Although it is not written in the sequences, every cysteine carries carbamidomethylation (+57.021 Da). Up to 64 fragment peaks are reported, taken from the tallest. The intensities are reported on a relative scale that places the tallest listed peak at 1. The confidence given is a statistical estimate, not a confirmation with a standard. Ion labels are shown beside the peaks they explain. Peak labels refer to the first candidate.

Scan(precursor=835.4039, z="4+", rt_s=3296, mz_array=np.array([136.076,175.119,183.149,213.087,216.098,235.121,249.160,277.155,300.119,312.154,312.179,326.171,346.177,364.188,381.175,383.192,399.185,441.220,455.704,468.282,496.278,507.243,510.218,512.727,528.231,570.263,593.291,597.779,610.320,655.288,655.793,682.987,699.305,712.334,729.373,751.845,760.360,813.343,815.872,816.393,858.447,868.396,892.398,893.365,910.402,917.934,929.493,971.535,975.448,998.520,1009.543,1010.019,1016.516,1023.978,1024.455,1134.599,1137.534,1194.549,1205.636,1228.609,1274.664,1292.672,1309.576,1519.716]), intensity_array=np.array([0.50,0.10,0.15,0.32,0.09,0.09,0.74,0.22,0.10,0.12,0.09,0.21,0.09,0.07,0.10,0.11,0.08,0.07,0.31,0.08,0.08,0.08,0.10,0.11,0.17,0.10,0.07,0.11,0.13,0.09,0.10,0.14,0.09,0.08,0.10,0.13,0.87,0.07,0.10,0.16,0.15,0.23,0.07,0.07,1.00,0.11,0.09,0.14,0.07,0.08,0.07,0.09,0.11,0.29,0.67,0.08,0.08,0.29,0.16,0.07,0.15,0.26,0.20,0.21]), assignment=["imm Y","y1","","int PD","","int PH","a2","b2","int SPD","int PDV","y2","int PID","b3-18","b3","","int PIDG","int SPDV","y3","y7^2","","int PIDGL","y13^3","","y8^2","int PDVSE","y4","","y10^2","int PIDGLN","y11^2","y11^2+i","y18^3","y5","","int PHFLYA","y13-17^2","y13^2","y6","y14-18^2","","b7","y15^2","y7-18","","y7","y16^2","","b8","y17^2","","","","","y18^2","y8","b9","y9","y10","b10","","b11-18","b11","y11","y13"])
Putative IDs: {"YISLPHFLYASPDVSEPIDGLNPNEEEHR": "confident"}
Monoisotopic mass: 3337.5891 Da | Mass error: -0.8 ppm | Organism: Homo sapiens | Residues whose order the peaks leave open: Y1-I2, L4-F7, S15-E16, P17-I18

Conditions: Sample origin: Homo sapiens. The spectra were recorded with HCD fragmentation.